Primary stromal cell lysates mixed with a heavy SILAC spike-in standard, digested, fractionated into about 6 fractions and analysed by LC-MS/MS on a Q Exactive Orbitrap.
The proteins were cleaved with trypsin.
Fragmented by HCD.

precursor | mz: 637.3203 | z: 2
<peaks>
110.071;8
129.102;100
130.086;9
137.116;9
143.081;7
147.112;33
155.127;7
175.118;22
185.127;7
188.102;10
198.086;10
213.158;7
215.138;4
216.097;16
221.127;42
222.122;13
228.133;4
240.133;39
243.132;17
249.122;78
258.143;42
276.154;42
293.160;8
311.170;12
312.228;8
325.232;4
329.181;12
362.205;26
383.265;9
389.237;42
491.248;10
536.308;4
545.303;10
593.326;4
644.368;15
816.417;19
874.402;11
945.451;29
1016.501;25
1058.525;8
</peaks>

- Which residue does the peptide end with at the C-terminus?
  The residue is arginine (R).

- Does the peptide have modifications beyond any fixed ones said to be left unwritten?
  Yes, as follows: deamidation on N11.

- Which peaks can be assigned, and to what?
  175.118 y1
545.303 y5
644.368 y6
816.417 y8
945.451 y9
1016.501 y10
258.143 b2
329.181 b3
240.133 b2-H2O
311.170 b3-H2O

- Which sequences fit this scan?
  EKAEGDVAALN[+0.9840]R
ID confidence: 99%
Alternative assignments: none found